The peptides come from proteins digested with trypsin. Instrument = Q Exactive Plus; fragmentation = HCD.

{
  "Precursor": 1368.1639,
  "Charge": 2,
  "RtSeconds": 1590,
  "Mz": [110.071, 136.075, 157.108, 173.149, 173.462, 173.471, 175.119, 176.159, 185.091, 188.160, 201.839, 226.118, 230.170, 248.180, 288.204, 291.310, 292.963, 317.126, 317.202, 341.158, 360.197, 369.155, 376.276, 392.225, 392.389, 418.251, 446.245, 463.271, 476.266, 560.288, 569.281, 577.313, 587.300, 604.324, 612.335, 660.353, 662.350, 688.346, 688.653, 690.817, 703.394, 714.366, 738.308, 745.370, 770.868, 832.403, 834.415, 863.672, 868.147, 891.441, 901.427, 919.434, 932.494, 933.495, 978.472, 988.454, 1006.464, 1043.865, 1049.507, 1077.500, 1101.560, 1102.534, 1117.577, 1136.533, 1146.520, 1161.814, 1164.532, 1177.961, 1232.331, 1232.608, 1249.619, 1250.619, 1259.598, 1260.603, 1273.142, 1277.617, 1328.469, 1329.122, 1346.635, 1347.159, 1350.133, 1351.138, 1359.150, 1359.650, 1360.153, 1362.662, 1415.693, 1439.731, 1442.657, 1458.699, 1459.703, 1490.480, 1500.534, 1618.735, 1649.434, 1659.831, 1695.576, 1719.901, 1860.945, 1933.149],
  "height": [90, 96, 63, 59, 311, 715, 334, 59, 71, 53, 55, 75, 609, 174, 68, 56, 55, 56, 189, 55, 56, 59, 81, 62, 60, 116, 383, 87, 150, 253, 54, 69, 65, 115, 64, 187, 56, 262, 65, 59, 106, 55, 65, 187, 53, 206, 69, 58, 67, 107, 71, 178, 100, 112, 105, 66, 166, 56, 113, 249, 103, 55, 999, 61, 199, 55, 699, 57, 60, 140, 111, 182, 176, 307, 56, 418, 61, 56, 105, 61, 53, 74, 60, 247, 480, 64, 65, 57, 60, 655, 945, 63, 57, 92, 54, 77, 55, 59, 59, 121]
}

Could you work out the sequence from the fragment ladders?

The precursor m/z of 1368.1639 at charge 2+ translates to a neutral mass of 2734.313 Da.

y series, read from the C-terminus, beginning at water plus a proton (19.018):
y1 175.119: +156.101 = R
y2 288.204: +113.085 = L/I
y4 476.266: +188.062 = a gap that could be G + M, or S + T
y5 604.324: +128.058 = Q
y6 703.394: +99.070 = V
y8 932.494: +229.100 = a gap that could be Q + T
y10 1117.577: +185.083 = a gap that could be A + N, or G + Q
y11 1232.608: +115.031 = D
y13 1458.699: +226.091 = a gap that could be E + P
The whole peptide (MH+) lies 1276.62 above the last y ion, matching a gap, not read here

The b-ion series, read from the N-terminus, with a start of 1.007 (one proton):
b1 317.202: +316.195 = S with the terminal +229.16
b2 446.245: +129.043 = E
b3 560.288: +114.043 = N
b4 688.346: +128.058 = Q
b5 745.370: +57.024 = G
b6 832.403: +87.033 = S
b7 919.434: +87.031 = S
b8 1006.464: +87.030 = S
b9 1077.500: +71.036 = A
b10 1164.532: +87.032 = S
b11 1277.617: +113.085 = L/I
b? 1618.735: +341.118 = a gap, not read here

These singly charged ions give only part of the sequence: [+229.1629]-SENQGSSSASL[226.091]D[185.083][229.100]VQ[188.062]LR. Each L may be isoleucine.

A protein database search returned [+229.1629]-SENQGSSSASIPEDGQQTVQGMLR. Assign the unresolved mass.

226.091 = PE (calculated 226.095)
185.083 = GQ (calculated 185.080)
229.100 = QT (calculated 229.106)
188.062 = GM (calculated 188.062)
Total: 2734.303 Da calculated, 2734.313 Da from the precursor.

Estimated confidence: near certain
Marked peaks: y10 at 1117.577 | y13+i at 1459.703 | b10 at 1164.532 | y13 at 1458.699 | cleaved tag at 230.170 | parent-NH3²⁺+i at 1360.153 | b11 at 1277.617 | b2 at 446.245 | y1 at 175.119 | b11-NH3 at 1260.603 | b4 at 688.346 | b3 at 560.288 | b9 at 1077.500 | parent-NH3²⁺ at 1359.650 | b6 at 832.403 | b10-H2O at 1146.520 | b1 at 317.202 | b5 at 745.370 | a4 at 660.353 | b7 at 919.434 | b11-H2O at 1259.598 | b8 at 1006.464 | y4 at 476.266 | y11 at 1232.608 | a2 at 418.251 | y5 at 604.324 | a9 at 1049.507 | y8+i at 933.495 | a11 at 1249.619 | a7 at 891.441 | y6 at 703.394 | a8 at 978.472 | y8 at 932.494 | b14 at 1618.735 | b7-H2O at 901.427 | y2 at 288.204 | b8-H2O at 988.454 | y5-NH3 at 587.300 | y1-H2O at 157.108 | y22-H2O²⁺ at 1136.533 | parent-H2O²⁺ at 1359.150 | internal QGM at 317.126